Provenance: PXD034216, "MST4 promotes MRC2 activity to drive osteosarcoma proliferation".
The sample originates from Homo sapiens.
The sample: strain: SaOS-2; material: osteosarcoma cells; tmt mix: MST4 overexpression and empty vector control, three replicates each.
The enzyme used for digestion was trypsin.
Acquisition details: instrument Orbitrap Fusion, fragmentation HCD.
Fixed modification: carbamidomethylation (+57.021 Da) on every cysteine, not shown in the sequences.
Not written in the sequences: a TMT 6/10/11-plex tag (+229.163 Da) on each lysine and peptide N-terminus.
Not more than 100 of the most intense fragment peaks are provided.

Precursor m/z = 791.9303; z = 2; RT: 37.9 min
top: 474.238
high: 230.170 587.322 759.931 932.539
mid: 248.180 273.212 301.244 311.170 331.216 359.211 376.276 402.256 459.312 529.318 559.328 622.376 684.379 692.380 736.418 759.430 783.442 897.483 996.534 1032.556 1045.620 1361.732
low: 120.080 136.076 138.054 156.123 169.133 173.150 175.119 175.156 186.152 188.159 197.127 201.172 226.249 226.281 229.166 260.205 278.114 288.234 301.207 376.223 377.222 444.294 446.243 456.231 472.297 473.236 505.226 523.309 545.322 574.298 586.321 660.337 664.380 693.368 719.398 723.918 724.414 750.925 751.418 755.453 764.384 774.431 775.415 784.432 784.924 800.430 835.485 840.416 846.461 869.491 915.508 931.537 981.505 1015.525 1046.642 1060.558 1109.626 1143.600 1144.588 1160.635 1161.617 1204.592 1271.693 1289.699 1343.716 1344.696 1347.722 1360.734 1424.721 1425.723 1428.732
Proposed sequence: EDIPVNYM(+15.99)K, probability 99%
Monoisotopic mass: 1581.8478 Da
Precursor error: -1.1 ppm
Intensity explained: 70%
Measured neutral mass: 1581.846 Da
Stretches of unproven order: none
Assignments: 376.276 = y1 | 523.309 = y2 | 800.430 = y4 | 996.534 = y6 | 1109.626 = y7 | 359.211 = b1 | 474.238 = b2 | 587.322 = b3 | 684.379 = b4 | 783.442 = b5 | 897.483 = b6 | 1060.558 = b7 | 459.312 = y2-CH4SO | 622.376 = y3-CH4SO | 736.418 = y4-CH4SO | 835.485 = y5-CH4SO | 932.539 = y6-CH4SO | 1045.620 = y7-CH4SO | 456.231 = b2-H2O | 331.216 = a1 | 446.243 = a2 | 559.328 = a3 | 755.453 = a5 | 869.491 = a6 | 1032.556 = a7 | 759.931 = parent-CH4SO(2+) | 311.170 = int. PVN | 136.076 = imm. Y | 230.170 = whole tag